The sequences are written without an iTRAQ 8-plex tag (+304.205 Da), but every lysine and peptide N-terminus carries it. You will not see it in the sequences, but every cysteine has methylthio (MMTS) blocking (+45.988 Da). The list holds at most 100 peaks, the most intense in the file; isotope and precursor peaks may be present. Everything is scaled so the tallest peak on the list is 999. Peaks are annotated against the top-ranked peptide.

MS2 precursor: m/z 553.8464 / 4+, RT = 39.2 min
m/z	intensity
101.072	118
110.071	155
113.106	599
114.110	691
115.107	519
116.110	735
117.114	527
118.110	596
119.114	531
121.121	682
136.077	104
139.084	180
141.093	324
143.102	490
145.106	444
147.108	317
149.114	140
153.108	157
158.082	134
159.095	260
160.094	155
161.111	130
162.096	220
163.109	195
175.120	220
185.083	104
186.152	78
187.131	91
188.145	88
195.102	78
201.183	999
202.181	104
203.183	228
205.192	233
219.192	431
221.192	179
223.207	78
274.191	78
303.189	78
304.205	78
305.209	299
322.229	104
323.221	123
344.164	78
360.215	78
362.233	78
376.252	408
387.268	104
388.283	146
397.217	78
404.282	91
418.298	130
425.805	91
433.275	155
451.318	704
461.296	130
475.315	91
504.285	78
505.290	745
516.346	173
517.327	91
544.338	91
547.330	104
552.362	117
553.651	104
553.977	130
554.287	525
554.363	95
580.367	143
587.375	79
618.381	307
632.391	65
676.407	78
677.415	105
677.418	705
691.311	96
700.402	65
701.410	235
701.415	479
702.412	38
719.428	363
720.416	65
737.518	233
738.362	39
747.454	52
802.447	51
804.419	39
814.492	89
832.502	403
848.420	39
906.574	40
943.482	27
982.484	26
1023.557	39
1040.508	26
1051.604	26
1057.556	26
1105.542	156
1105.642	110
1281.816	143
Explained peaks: 113.11 = reporter; 114.11 = reporter; 115.11 = reporter; 116.11 = reporter; 117.11 = reporter; 118.11 = reporter; 119.11 = reporter; 121.12 = reporter; 376.25 = b1; 451.32 = y1; 505.29 = b2; 580.37 = y2; 618.38 = b3; 632.39 = y6-H2O++; 677.42 = y3; 701.42 = b4-H2O; 719.43 = b4; 814.49 = b5-H2O; 832.50 = b5; 1281.82 = y6
Plausible peptides:
#1 AEITLVATKPEK	secure, 99%
PTMs: only the fixed ones
Chemical formula: C79[13C]21H174N23[15N]3O28
Mass error: -1.9 ppm
Share of listed intensity explained: 42%
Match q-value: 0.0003
Source protein: Coatomer subunit gamma-2 (COPG2, Q9UBF2)
Protein positions: 591-602
Species: Homo sapiens
Observed mass: 2211.356 Da
Order not shown by the fragments: A7-K9

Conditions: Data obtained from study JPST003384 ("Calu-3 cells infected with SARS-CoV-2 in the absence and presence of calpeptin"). Source organism: Homo sapiens. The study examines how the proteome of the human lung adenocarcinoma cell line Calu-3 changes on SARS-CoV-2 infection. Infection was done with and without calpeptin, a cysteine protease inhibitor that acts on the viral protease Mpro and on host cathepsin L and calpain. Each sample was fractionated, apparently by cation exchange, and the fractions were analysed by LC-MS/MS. The sample: strain: Calu-3; material: cells. The digesting enzyme was trypsin. MS/MS acquired on TripleTOF 5600.